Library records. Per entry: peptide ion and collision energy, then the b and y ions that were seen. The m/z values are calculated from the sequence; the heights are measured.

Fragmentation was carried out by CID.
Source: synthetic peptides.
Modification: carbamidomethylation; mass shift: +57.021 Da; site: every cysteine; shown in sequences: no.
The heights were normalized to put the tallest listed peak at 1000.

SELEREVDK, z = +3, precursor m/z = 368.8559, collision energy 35
147.113;9 (y1)
181.108;1 (y3++)
217.082;120 (b2)
262.140;4 (y2)
308.158;7 (b5++)
323.680;24 (y5++)
330.166;17 (b3)
361.208;10 (y3)
372.680;2 (b6++)
388.201;72 (y6++)
422.214;3 (b7++)
444.743;1000 (y7++)
459.209;4 (b4)
479.727;7 (b8++)
490.251;3 (y4)
509.264;47 (y8++)
615.310;2 (b5)
646.352;1 (y5)
744.352;1 (b6)
843.421;1 (b7)

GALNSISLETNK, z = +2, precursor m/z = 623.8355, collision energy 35
242.150;201 (b3)
261.156;20 (y2)
346.185;1 (y6++)
356.193;17 (b4)
362.203;18 (y3)
443.225;15 (b5)
446.243;20 (y8++)
491.246;31 (y4)
503.264;58 (y9++)
556.309;29 (b6)
559.806;101 (y10++)
604.330;27 (y5)
643.341;7 (b7)
691.362;94 (y6)
756.425;12 (b8)
804.446;47 (y7)
885.468;12 (b9)
891.478;43 (y8)
986.515;22 (b10)
1005.521;1000 (y9)
1100.558;91 (b11)
1118.605;5 (y10)
1189.642;1 (y11)

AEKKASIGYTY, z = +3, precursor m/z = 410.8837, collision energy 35
165.095;44 (b3++)
182.081;151 (y1)
201.087;15 (b2)
229.142;1 (b4++)
283.129;19 (y2)
308.177;1 (b6++)
329.182;3 (b3)
393.229;16 (b8++)
446.192;1 (y3)
451.735;1 (y8++)
457.277;3 (b4)
474.761;54 (b9++)
525.285;1000 (b10++)
528.314;2 (b5)
580.303;1 (y10++)
615.346;1 (b6)
616.298;1 (y5)
703.330;1 (y6)
728.430;1 (b7)
774.367;1 (y7)
785.452;1 (b8)
902.462;1 (y8)
948.515;1 (b9)

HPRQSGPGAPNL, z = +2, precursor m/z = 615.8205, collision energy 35
235.119;309 (b2)
246.145;45 (y2)
332.170;4 (b6++)
343.198;817 (y3)
409.207;10 (b8++)
414.235;57 (y4)
444.725;98 (b9++)
493.252;110 (b10++)
519.279;70 (b4)
547.291;944 (y11++)
550.273;471 (b11++)
568.309;155 (y6)
625.330;96 (y7)
663.332;115 (b6)
712.362;18 (y8)
817.406;68 (b8)
840.421;29 (y9)
888.443;1000 (b9)
996.522;271 (y10)
1093.575;230 (y11)

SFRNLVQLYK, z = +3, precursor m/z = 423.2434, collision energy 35
147.113;29 (y1)
196.108;2 (b3++)
212.134;1 (y3++)
235.108;12 (b2)
253.130;3 (b4++)
276.163;61 (y4++)
309.672;196 (b5++)
310.176;196 (y2)
325.697;46 (y5++)
359.206;539 (b6++)
382.239;12 (y6++)
391.209;18 (b3)
439.261;1 (y7++)
479.777;45 (b8++)
505.252;32 (b4)
517.311;151 (y8++)
551.319;1000 (y4)
561.309;23 (b9++)
590.846;15 (y9++)
618.336;163 (b5)
650.387;87 (y5)
717.404;58 (b6)
763.471;2 (y6)
845.463;5 (b7)
877.514;1 (y7)
958.547;2 (b8)

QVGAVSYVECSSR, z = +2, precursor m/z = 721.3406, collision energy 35
228.134;26 (b2)
262.151;33 (y2)
285.156;17 (b3)
349.183;66 (y3)
356.193;63 (b4)
369.166;52 (y6++)
450.698;18 (y7++)
455.261;93 (b5)
494.214;21 (y8++)
509.214;200 (y4)
542.293;39 (b6)
543.748;65 (y9++)
579.266;12 (y10++)
607.777;30 (y11++)
638.256;425 (y5)
657.311;162 (y12++)
705.357;49 (b7)
737.325;369 (y6)
804.425;70 (b8)
900.388;300 (y7)
933.468;59 (b9)
987.420;1000 (y8)
1086.488;277 (y9)
1093.498;66 (b10)
1157.526;25 (y10)
1180.530;23 (b11)
1214.547;284 (y11)
1267.562;33 (b12)
1313.615;10 (y12)

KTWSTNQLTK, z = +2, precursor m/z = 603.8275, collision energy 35
230.150;100 (b2)
248.160;112 (y2)
302.177;4 (y5++)
359.680;7 (b6++)
361.245;59 (y3)
396.217;5 (y7++)
416.229;40 (b3)
423.709;21 (b7++)
480.251;12 (b8++)
489.256;67 (y8++)
489.303;67 (y4)
503.261;34 (b4)
530.775;101 (b9++)
539.780;35 (y9++)
603.346;4 (y5)
604.309;2 (b5)
704.394;177 (y6)
718.352;26 (b6)
791.426;508 (y7)
846.410;66 (b7)
959.495;184 (b8)
977.505;811 (y8)
1060.542;313 (b9)
1078.553;1000 (y9)

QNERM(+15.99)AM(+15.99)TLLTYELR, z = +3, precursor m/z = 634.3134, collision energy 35
175.119;1 (y1)
209.126;4 (y3++)
243.109;9 (b2)
264.630;3 (b4++)
288.203;171 (y2)
290.658;8 (y4++)
338.148;13 (b5++)
341.182;34 (y5++)
372.151;16 (b3)
373.666;15 (b6++)
397.724;42 (y6++)
417.246;108 (y3)
447.184;76 (b7++)
454.266;20 (y7++)
497.708;134 (b8++)
504.790;40 (y8++)
528.253;25 (b4)
554.250;511 (b9++)
578.308;91 (y9++)
580.309;420 (y4)
610.792;369 (b10++)
661.316;143 (b11++)
675.288;10 (b5)
681.357;849 (y5)
687.344;9 (y11++)
742.847;37 (b12++)
746.325;21 (b6)
765.394;66 (y12++)
794.441;1000 (y6)
807.369;80 (b13++)
829.916;242 (y13++)
863.911;47 (b14++)
886.937;16 (y14++)
893.360;42 (b7)
907.525;98 (y7)
994.408;11 (b8)
1008.572;85 (y8)
1107.492;21 (b9)
1155.608;11 (y9)
1220.576;10 (b10)
1226.645;2 (y10)

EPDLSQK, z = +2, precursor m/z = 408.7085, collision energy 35
147.113;96 (y1)
227.103;34 (b2)
238.147;9 (y4++)
275.171;165 (y2)
295.661;74 (y5++)
342.130;47 (b3)
344.187;94 (y6++)
362.203;1000 (y3)
455.214;47 (b4)
475.287;136 (y4)
542.246;87 (b5)
590.314;129 (y5)
670.304;34 (b6)

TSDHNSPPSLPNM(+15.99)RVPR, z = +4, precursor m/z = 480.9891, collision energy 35
175.119;7 (y1)
186.124;4 (y3++)
189.087;14 (b2)
221.090;3 (b4++)
225.464;6 (y5+++)
264.174;2 (y4++)
272.172;8 (y2)
278.112;11 (b5++)
304.114;46 (b3)
321.628;47 (b6++)
333.524;7 (y8+++)
337.692;6 (y5++)
362.534;36 (y9+++)
370.154;157 (b7++)
371.240;20 (y3)
394.885;63 (y10+++)
418.680;81 (b8++)
441.173;14 (b4)
443.240;311 (y7++)
456.247;57 (y12+++)
462.196;150 (b9++)
494.261;8 (y13+++)
499.782;68 (y8++)
517.572;5 (b14+++)
518.738;26 (b10++)
527.341;18 (y4)
539.947;120 (y14+++)
543.298;276 (y9++)
555.216;35 (b5)
567.265;33 (b11++)
582.946;252 (b16+++)
591.824;1000 (y10++)
607.300;91 (y16+++)
624.286;65 (b12++)
640.351;153 (y11++)
642.248;342 (b6)
674.377;8 (y5)
739.301;12 (b7)
740.888;8 (y13++)
775.854;5 (b14++)
788.420;4 (y6)
809.418;2 (y14++)
825.389;2 (b15++)
866.931;1 (y15++)
885.472;1 (y7)
910.447;1 (y16++)
923.385;4 (b9)
998.556;1 (y8)
1036.469;3 (b10)

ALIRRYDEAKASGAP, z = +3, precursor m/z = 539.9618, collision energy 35
185.128;3 (b2)
187.108;6 (y2)
244.129;6 (y3)
298.213;2 (b3)
301.169;1 (y7++)
305.711;6 (b5++)
331.161;1 (y4)
387.243;5 (b6++)
402.198;2 (y5)
423.204;5 (y9++)
444.756;234 (b7++)
504.735;20 (y10++)
509.277;57 (b8++)
544.796;19 (b9++)
601.330;10 (y7)
608.844;141 (b10++)
644.362;92 (b11++)
687.878;36 (b12++)
716.389;100 (b13++)
717.378;15 (y13++)
730.373;72 (y8)
751.907;1000 (b14++)
773.478;2 (b6)
845.400;3 (y9)
888.505;41 (b7)
1008.463;1 (y10)
1017.548;3 (b8)
1088.585;2 (b9)
1287.717;1 (b11)

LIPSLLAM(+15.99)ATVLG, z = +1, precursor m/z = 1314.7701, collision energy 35
411.260;6 (b4)
460.277;1 (y5)
524.344;5 (b5)
607.312;5 (y6)
637.428;8 (b6)
678.349;12 (y7)
708.465;15 (b7)
791.433;12 (y8)
855.501;42 (b8)
904.517;3 (y9)
926.538;152 (b9)
991.549;7 (y10)
1027.586;143 (b10)
1088.602;170 (y11)
1126.654;1000 (b11)
1201.686;1 (y12)
1239.738;998 (b12)

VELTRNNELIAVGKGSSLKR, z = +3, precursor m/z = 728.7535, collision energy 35
229.118;27 (b2)
252.169;2 (y4++)
300.179;3 (b5++)
303.214;13 (y2)
324.195;27 (y6++)
342.202;16 (b3)
357.201;8 (b6++)
388.243;76 (y7++)
414.222;10 (b7++)
416.754;144 (y8++)
443.250;7 (b4)
466.288;106 (y9++)
478.743;58 (b8++)
501.806;122 (y10++)
503.330;69 (y4)
535.285;209 (b9++)
558.348;98 (y11++)
590.362;145 (y5)
591.828;95 (b10++)
599.351;89 (b5)
614.890;134 (y12++)
627.346;117 (b11++)
647.383;1000 (y6)
676.880;20 (b12++)
679.412;10 (y13++)
705.391;22 (b13++)
713.394;23 (b6)
736.433;6 (y14++)
769.438;14 (b14++)
775.478;242 (y7)
793.455;56 (y15++)
797.949;48 (b15++)
827.437;35 (b7)
832.500;927 (y8)
841.465;77 (b16++)
871.505;21 (y16++)
884.981;10 (b17++)
922.029;42 (y17++)
931.568;302 (y9)
941.523;29 (b18++)
956.480;174 (b8)
978.571;90 (y18++)
1002.605;357 (y10)
1005.571;591 (b19++)
1069.564;315 (b9)
1115.690;86 (y11)
1182.648;202 (b10)
1228.774;9 (y12)
1253.685;217 (b11)
1352.753;177 (b12)
1357.816;1 (y13)
1409.775;72 (b13)
1537.870;16 (b14)
1594.891;1 (b15)